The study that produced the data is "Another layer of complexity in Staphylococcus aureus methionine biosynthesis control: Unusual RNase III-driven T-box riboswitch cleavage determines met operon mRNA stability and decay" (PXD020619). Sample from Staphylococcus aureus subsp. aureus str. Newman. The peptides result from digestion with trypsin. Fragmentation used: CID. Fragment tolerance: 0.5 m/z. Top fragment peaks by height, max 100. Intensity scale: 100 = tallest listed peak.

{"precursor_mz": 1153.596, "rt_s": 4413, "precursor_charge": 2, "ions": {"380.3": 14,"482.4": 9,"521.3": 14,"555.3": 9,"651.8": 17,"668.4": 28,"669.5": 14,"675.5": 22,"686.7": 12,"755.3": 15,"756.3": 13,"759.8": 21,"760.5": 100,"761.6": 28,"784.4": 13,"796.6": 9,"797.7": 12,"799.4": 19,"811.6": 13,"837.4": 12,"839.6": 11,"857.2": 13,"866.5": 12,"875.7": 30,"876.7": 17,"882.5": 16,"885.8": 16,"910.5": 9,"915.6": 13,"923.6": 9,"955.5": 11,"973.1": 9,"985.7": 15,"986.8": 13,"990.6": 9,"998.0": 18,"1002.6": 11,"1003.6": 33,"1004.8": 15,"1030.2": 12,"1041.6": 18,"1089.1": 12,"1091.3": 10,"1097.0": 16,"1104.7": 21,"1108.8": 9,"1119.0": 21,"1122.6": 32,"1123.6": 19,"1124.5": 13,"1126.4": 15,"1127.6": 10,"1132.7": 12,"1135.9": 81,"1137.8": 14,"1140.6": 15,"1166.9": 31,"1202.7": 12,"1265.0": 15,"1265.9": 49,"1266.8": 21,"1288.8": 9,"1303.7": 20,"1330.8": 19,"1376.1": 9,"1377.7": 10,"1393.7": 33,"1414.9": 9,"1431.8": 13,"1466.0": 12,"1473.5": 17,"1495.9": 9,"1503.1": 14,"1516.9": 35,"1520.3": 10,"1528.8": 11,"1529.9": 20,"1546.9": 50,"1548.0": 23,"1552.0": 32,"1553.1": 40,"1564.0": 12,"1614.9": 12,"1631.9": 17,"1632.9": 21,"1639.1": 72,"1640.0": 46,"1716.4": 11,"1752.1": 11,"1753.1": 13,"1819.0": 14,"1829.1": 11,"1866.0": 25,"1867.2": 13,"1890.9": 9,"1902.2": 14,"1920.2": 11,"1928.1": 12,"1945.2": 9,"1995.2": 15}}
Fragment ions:
380.3,y3
760.5,y7
875.7,y8
1003.6,y9
1166.9,y10
1265.9,y11
1393.7,y12
1552.0,y14
1639.1,y15
1752.1,y16
1866.0,y17
555.3,b5
668.4,b6
1041.6,b10
1140.6,b11
1303.7,b12
1431.8,b13
1546.9,b14
985.7,y9-H2O
1122.6,b11-H2O
1414.9,b13-NH3
1528.8,b14-H2O
1529.9,b14-NH3
784.4,a8
669.5,b6 13C
761.6,y7 13C
876.7,y8 13C
1004.8,y9 13C
1123.6,b11-H2O 13C
1266.8,y11 13C
1548.0,b14 13C
1640.0,y15 13C
1753.1,y16 13C
Likeliest peptide: NPTQNISGTQVYQDPAIVQPK[Label:13C(6)15N(2)]
Probability: 99%
Elemental formula: C94[13C]6H160N26[15N]2O34
Matched intensity: 47%
Bond coverage: 11 of 20
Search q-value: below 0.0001
Residues whose order the peaks leave open: N1-Q4, G8-T9, P15-V18, Q19-K21